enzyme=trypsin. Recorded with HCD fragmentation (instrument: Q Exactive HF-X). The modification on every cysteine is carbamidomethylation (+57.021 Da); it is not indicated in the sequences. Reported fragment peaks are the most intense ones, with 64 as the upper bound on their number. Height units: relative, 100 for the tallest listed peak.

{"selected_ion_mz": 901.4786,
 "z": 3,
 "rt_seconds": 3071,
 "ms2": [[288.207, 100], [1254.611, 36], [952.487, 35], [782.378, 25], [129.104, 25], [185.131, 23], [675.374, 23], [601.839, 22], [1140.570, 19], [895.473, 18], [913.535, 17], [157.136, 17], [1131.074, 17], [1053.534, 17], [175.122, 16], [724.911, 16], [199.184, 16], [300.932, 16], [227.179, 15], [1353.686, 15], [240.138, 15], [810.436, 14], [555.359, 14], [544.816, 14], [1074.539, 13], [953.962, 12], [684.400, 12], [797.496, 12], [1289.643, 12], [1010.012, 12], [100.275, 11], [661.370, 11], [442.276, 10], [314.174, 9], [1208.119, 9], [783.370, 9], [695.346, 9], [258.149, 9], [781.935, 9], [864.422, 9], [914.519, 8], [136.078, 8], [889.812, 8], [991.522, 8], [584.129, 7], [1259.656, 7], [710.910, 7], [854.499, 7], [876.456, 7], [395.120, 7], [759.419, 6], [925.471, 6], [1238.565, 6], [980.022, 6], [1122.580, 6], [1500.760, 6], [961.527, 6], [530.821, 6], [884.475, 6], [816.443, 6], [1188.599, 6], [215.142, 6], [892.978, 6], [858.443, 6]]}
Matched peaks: 175.122 y1 | 288.207 y2 | 695.346 y5 | 782.378 y6 | 952.487 y8 | 1053.534 y9 | 1140.570 y10 | 1254.611 y11 | 1353.686 y12 | 1500.760 y13 | 1010.012 y18++ | 1074.539 y19++ | 1131.074 y20++ | 1259.656 y22++ | 185.131 b2 | 314.174 b3 | 442.276 b4 | 555.359 b5 | 684.400 b6 | 797.496 b7 | 854.499 b8 | 544.816 b10++ | 601.839 b11++ | 675.374 b12++ | 724.911 b13++ | 781.935 b14++ | 1208.119 b22++ | 816.443 b15-H2O++ | 157.136 a2 | 895.473 precursor-H2O+++ | 240.138 internal-EK-H2O | 258.149 internal-EK | 136.078 imm Y
Plausible peptides:
1) LAEKLELGPHNFVNSTGLSYEDIR (very strong, 99%)
Precursor error: +15.8 ppm
Bond coverage: 18 of 23
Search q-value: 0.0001
Source protein: serine-type D-Ala-D-Ala carboxypeptidase (CNY62_05985, A0A1D2M098)
Location: 156-179
Order taken from the database: L1-A2, P9-H10, G17-L18, Y20-D22